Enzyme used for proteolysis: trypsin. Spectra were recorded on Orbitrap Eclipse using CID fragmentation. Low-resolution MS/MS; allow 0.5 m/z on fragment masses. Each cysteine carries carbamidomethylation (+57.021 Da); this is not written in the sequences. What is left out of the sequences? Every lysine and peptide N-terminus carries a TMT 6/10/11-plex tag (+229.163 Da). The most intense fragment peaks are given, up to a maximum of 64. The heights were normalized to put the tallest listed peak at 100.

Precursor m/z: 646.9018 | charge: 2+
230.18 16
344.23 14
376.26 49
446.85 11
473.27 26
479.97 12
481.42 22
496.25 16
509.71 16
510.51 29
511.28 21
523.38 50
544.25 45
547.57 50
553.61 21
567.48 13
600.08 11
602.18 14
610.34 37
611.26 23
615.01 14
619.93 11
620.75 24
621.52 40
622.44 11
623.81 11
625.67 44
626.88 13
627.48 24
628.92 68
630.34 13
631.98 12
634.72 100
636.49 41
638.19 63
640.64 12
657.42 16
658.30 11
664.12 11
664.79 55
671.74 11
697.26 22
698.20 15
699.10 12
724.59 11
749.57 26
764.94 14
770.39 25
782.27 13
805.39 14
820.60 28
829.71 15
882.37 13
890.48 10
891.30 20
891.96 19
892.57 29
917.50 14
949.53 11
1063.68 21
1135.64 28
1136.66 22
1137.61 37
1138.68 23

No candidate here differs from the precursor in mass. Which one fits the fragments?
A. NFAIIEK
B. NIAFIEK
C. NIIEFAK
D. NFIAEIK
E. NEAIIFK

NEAIIFK, labeled E.

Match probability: 99%
Peak assignments:
ion	m/z
b1	344.23
y1	376.26
b2	473.27
y2	523.38
b3	544.25
y3	636.49
precursor-H2O²⁺	638.19
b4	657.42
y4	749.57
b5	770.39
y5	820.60
b6	917.50
y6	949.53